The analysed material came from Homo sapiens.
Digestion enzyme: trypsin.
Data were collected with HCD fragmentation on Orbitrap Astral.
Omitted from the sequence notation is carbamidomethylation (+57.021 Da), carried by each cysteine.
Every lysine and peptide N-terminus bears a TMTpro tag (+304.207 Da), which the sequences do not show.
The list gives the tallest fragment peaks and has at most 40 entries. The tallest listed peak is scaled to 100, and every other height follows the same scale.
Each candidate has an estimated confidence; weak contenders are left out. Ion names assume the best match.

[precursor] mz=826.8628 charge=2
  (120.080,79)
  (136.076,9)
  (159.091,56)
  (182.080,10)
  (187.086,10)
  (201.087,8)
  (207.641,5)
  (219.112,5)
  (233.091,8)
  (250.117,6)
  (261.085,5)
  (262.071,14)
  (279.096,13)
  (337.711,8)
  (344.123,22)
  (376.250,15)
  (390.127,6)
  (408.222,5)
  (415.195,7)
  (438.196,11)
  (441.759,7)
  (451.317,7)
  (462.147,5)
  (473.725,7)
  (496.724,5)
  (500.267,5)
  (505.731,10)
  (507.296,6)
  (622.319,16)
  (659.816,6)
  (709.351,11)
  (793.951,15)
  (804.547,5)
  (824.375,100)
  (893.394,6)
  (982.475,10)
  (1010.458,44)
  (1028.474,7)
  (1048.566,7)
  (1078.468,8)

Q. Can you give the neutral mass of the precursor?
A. The value is 1651.711 Da, the product of (m/z − 1.00728) and 2.

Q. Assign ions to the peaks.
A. 182.080 [y1 +Y] | 376.250 [b1 +A] | 507.296 [b2 +M] | 622.319 [b3 +D] | 709.351 [b4 +S] | 824.375 [b5 +D] | 1010.458 [b6 +W] | 279.096 [y2-NH3] | 201.087 [internal-AE] | 219.112 [internal-FA] | 120.080 [imm(F)] | 136.076 [imm(Y)] | 159.091 [imm(W)]

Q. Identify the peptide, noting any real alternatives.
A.
  AMDSDWFAENY (confidence 99%)

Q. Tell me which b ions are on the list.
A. b1, b2, b3, b4, b5 and b6.

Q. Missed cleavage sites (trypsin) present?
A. None present.